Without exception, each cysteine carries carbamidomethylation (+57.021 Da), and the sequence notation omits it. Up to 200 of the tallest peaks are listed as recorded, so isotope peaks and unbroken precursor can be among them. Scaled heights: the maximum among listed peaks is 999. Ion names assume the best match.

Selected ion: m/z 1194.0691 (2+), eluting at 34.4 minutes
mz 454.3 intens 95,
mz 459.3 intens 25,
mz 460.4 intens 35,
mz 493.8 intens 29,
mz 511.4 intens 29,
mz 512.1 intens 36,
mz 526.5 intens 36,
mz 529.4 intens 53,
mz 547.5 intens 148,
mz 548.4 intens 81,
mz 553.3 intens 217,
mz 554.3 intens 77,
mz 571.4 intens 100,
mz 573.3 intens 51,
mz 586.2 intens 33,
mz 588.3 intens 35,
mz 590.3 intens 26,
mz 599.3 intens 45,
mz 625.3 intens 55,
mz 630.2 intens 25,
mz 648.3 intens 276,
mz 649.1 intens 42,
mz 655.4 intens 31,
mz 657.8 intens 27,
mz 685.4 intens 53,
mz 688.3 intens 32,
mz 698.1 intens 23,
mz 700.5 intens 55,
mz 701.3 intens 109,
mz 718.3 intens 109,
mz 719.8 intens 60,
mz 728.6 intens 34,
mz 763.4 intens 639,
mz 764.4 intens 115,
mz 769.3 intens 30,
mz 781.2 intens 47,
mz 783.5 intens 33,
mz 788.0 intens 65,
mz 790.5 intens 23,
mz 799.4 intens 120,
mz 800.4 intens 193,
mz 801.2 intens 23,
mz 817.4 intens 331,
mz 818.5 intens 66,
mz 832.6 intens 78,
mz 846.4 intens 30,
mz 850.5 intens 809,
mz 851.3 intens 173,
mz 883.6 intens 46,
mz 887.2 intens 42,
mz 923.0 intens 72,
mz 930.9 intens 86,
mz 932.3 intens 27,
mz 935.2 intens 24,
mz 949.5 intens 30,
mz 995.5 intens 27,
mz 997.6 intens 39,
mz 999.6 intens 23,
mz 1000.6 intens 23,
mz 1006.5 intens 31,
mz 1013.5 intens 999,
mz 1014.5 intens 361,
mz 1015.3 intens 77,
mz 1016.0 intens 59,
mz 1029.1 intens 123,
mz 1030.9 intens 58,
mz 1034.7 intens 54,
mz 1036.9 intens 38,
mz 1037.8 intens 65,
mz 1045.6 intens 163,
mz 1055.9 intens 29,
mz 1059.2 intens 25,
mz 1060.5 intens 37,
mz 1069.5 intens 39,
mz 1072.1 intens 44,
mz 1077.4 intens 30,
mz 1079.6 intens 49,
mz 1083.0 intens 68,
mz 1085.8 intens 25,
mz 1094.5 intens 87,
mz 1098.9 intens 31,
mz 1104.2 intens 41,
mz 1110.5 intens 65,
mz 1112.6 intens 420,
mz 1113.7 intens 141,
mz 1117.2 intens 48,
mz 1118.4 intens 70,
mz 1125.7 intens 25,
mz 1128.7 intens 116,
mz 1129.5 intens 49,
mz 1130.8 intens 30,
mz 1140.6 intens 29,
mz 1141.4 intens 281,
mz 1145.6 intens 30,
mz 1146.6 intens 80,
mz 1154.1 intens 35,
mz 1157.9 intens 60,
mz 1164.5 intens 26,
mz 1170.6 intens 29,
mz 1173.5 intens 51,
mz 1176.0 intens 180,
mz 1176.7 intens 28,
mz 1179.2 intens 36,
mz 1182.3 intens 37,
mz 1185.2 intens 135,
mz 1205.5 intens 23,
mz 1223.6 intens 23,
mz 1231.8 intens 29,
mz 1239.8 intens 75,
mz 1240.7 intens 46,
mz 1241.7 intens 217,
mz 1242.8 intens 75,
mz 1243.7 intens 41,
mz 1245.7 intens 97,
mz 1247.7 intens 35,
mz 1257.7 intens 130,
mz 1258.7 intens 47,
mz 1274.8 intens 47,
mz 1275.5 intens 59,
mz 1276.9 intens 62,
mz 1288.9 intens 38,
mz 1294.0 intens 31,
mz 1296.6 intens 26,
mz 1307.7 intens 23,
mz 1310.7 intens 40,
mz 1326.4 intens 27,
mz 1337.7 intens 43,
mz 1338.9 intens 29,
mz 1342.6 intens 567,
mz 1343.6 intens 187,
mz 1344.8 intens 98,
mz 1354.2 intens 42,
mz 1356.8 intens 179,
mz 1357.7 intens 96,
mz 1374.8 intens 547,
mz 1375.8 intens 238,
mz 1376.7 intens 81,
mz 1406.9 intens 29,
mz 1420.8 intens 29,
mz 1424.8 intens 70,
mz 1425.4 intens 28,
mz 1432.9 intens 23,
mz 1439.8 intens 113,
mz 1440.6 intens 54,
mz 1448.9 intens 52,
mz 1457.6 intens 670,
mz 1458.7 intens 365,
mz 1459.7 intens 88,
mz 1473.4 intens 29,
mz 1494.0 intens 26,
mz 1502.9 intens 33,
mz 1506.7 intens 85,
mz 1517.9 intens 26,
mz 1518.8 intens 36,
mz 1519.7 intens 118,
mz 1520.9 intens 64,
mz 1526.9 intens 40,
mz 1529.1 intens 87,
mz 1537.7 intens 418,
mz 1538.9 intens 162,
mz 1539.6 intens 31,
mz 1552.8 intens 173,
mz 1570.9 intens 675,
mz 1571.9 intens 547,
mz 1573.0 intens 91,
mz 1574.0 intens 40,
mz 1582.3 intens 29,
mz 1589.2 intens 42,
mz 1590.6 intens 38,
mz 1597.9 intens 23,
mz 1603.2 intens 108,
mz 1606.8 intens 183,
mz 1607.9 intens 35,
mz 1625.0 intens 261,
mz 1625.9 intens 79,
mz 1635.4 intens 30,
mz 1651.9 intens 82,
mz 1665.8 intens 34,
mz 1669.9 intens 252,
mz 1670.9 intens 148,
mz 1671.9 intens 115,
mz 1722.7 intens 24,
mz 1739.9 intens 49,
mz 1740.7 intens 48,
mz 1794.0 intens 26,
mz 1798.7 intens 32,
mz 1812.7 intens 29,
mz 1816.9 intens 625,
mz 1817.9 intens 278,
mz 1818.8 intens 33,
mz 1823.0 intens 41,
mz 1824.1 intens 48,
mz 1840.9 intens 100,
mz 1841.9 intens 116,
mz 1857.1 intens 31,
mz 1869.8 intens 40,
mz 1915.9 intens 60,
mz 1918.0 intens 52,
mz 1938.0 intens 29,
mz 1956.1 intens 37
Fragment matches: 547.5 (y6+), 648.3 (y7+ +T), 763.4 (y8+ +N(deam)), 850.5 (y9+ +S), 1013.5 (y10+ +Y), 1112.6 (y11+ +V), 1241.7 (y12+ +E), 1342.6 (y13+ +T), 1457.6 (y14+ +D), 1570.9 (y15+ +L), 1669.9 (y16+ +V), 1816.9 (y17+ +F), 1915.9 (y18+ +V), 571.4 (b5+), 718.3 (b6+ +F), 817.4 (b7+ +V), 1045.6 (b9+ +LD), 1146.6 (b10+ +T), 1374.8 (b12+ +EV), 1537.7 (b13+ +Y), 1739.9 (b15+ +SN(deam)), 1840.9 (b16+ +T), 995.5 (y10-H2O+), 1552.8 (y15-H2O+), 1651.9 (y16-H2O+), 454.3 (b4-H2O+), 553.3 (b5-H2O+), 701.3 (b6-NH3+), 799.4 (b7-H2O+), 800.4 (b7-NH3+), 1128.7 (b10-H2O+), 1257.7 (b11-H2O+), 1356.8 (b12-H2O+), 1606.8 (b14-H2O+), 1823.0 (b16-H2O+), 1938.0 (b18-NH3+), 1185.2 (precursor-H2O++), 764.4 (y8+ isotope), 818.5 (b7+ isotope), 851.3 (y9+ isotope), 1014.5 (y10+ isotope), 1113.7 (y11+ isotope), 1242.8 (y12+ isotope), 1343.6 (y13+ isotope), 1357.7 (b12-H2O+ isotope), 1375.8 (b12+ isotope), 1458.7 (y14+ isotope), 1538.9 (b13+ isotope), 1571.9 (y15+ isotope), 1670.9 (y16+ isotope), 1740.7 (b15+ isotope), 1817.9 (y17+ isotope), 1824.1 (b16-H2O+ isotope), 1841.9 (b16+ isotope)
Candidate: EDINVFVLDTEVYSN(deam)TGGQASK (99%)
Mods: deamidation on N15
Formula: C103H159N25O40
Error: +2.5 ppm
Protein match: Pyruvate:ferredoxin oxidoreductase (nifJ, A0AAC9W427)
Position in protein: 988-1009
Protein's organism: Eubacterium limosum

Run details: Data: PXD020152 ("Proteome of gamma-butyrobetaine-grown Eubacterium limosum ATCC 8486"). The sample material stems from Eubacterium limosum. Conditions of this sample: strain: ATCC 8486; genome: CP019962.1; material: cells; treatment: gamma-butyrobetaine as growth substrate; dose: 50 mM; medium: defined anaerobic low salt medium. The digest was prepared with trypsin. Tandem mass spectra were obtained on Orbitrap Fusion. MS2 resolution: low (0.5 m/z tolerance).